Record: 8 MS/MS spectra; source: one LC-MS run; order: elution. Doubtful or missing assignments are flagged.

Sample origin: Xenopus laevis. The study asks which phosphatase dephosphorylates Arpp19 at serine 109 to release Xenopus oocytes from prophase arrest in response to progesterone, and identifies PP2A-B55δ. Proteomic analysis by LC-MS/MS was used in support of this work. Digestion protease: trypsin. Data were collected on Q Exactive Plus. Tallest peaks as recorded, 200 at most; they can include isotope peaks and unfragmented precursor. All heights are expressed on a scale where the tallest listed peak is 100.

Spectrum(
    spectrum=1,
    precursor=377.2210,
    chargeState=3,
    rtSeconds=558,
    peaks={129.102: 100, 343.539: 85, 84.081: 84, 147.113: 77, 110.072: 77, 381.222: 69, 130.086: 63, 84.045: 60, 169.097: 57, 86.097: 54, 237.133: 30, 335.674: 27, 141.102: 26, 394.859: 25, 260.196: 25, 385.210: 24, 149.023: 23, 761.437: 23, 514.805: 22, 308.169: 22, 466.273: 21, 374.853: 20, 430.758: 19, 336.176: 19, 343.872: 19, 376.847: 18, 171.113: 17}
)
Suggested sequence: TPAVHQHVLK
How sure: 0.98
Error: +0.7 ppm
Bonds covered: 6 of 9
Observed mass: 1128.641 Da
Order not fixed by the main ion series: H5-V8
Marked peaks: {"84.045": "Imm-Q-NH3", "84.081": "Imm-K-NH3", "86.097": "Imm-L/I", "110.072": "Imm-H", "129.102": "y1-H2O", "130.086": "y1-NH3", "141.102": "internal PA-CO", "147.113": "y1", "169.097": "internal PA", "171.113": "a2", "237.133": "internal VH", "260.196": "y2", "308.169": "internal AVH", "343.539": "y9 3+", "343.872": "y9 3+ M+1", "381.222": "y6 2+", "430.758": "y7 2+", "466.273": "y8 2+", "514.805": "y9 2+", "761.437": "y6"}

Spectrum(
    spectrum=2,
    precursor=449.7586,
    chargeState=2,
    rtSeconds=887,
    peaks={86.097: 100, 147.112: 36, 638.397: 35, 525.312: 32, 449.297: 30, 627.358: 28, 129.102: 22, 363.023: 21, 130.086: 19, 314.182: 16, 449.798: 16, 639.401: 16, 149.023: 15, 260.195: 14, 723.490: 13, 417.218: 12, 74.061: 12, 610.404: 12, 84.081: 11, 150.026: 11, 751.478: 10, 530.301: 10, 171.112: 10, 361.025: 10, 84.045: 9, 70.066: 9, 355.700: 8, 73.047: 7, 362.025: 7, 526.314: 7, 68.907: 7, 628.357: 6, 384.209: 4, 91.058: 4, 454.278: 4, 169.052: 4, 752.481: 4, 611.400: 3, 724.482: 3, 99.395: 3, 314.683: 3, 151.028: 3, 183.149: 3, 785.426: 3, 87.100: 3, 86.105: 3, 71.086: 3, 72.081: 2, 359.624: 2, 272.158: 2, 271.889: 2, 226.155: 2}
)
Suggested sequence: LGTPIQNR
How sure: 0.70
Observed mass: 897.503 Da
Marked peaks: {"70.066": "Imm-P", "74.061": "Imm-T", "84.045": "Imm-Q-NH3", "86.097": "Imm-L/I", "87.100": "Imm-L/I M+1", "171.112": "b2", "272.158": "b3", "314.182": "y5 2+", "314.683": "y5 2+ M+1", "355.700": "y6-H2O 2+", "384.209": "y7-H2O 2+", "417.218": "y3", "530.301": "y4", "627.358": "y5", "628.357": "y5 M+1", "785.426": "y7"}

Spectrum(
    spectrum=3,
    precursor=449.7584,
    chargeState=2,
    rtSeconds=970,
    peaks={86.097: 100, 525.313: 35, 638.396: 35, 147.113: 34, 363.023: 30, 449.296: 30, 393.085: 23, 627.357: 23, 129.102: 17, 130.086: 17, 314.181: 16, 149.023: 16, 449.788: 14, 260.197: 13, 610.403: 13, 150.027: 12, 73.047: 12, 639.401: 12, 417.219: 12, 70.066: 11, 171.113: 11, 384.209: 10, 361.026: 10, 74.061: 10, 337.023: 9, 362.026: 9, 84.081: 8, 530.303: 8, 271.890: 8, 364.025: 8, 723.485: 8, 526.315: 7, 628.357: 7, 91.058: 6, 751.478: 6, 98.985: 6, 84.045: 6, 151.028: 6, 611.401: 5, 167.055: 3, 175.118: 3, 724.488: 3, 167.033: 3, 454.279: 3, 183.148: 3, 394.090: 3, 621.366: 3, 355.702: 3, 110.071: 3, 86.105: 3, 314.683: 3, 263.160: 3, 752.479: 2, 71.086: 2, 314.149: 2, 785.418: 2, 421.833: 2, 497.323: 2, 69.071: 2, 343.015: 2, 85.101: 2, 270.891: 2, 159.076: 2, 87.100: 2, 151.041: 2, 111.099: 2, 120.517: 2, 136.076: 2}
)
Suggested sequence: LGTPIQNR
How sure: 0.85
Error: -1.1 ppm
Bonds covered: 6 of 7
Observed mass: 897.502 Da
Order not fixed by the main ion series: Q6-N7
Marked peaks: {"70.066": "Imm-P", "74.061": "Imm-T", "84.045": "Imm-Q-NH3", "86.097": "Imm-L/I", "87.100": "Imm-L/I M+1", "171.113": "b2", "175.118": "y1", "314.181": "y5 2+", "314.683": "y5 2+ M+1", "355.702": "y6-H2O 2+", "384.209": "y7-H2O 2+", "417.219": "y3", "530.303": "y4", "627.357": "y5", "628.357": "y5 M+1", "785.418": "y7"}

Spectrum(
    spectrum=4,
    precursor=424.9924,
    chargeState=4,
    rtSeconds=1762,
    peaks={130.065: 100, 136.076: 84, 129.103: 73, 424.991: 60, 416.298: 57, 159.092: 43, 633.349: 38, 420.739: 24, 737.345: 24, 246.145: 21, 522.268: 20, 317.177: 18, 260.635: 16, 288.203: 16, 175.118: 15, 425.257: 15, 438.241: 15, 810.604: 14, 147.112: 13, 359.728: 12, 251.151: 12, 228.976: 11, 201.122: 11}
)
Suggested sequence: HRPELIEYDKLRK
How sure: 0.85
Error: -0.9 ppm
Bonds covered: 5 of 12
Observed mass: 1695.940 Da
Order not fixed by the main ion series: H1-E4, I6-E7, Y8-K10, L11-R12
Marked peaks: {"129.103": "y1-H2O", "136.076": "Imm-Y", "147.112": "y1", "260.635": "b4 2+", "317.177": "b5 2+", "416.298": "y3", "420.739": "prec-NH3 4+", "424.991": "prec 4+", "438.241": "b7 2+", "633.349": "b5"}

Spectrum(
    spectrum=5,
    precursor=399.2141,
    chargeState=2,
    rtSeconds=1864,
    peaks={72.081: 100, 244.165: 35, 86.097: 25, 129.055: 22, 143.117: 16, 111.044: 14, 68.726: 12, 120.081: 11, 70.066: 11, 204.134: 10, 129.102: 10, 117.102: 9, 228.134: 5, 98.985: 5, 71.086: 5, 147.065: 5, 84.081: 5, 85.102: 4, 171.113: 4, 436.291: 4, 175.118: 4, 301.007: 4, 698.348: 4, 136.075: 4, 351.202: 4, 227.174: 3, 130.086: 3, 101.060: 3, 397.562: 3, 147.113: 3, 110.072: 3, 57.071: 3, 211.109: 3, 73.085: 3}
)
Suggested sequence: unassigned
Observed mass: 796.414 Da

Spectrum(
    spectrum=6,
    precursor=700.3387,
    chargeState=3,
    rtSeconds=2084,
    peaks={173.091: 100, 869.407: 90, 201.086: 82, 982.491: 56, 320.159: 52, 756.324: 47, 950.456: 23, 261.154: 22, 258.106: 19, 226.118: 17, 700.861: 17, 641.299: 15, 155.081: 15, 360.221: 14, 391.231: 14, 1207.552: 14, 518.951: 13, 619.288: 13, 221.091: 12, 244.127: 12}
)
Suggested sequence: no reliable match
Observed mass: 2097.994 Da
A peptide near this m/z would explain some peaks: YGVVILDEAHER, 2+, precursor 700.86. Ions: b2 221.091, b3 320.159, y5 641.299, y6 756.324, y7 869.407, y8 982.491

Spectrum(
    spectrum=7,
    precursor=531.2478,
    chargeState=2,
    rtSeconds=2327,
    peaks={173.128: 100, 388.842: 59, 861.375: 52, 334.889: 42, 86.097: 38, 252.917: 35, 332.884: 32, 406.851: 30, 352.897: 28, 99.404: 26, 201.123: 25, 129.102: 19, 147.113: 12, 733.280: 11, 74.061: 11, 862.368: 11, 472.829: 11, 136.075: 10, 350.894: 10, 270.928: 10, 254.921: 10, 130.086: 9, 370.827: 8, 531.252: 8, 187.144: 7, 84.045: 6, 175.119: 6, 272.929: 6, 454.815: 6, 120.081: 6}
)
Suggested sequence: no reliable match
Observed mass: 1060.481 Da

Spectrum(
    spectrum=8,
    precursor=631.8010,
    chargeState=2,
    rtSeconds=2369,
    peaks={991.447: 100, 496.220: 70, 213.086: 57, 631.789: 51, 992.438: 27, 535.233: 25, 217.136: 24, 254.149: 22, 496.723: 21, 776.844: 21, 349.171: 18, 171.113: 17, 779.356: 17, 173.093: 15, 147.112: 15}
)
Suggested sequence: GTIPDMIADSDK
How sure: 0.90
Error: +1.1 ppm
Bonds covered: 5 of 11
Observed mass: 1261.587 Da
Order not fixed by the main ion series: G1-I3, P4-D5, M6-I7, A8-D9, S10-D11
Marked peaks: {"147.112": "y1", "213.086": "internal PD", "254.149": "b3-H2O", "349.171": "y3", "496.220": "y9 2+", "496.723": "y9 2+ M+1", "535.233": "y5", "779.356": "y7"}